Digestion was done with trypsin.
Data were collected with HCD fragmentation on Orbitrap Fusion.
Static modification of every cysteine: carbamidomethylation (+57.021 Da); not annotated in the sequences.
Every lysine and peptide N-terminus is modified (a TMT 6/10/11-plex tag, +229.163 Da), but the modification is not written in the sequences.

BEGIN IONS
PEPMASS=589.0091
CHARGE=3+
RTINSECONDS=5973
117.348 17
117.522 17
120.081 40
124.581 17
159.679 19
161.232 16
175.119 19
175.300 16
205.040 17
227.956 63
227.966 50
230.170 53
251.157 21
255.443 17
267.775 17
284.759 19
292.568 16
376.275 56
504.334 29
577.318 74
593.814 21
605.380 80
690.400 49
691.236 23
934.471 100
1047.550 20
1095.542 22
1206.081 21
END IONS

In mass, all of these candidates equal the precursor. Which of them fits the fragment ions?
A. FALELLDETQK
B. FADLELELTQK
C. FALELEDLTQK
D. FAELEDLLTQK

D

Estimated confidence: 99%
Fragment annotation: 120.081 -> Imm-F, 230.170 -> tag ion, 376.275 -> y1, 504.334 -> y2, 577.318 -> b3, 605.380 -> y3, 690.400 -> b4, 934.471 -> b6, 1047.550 -> b7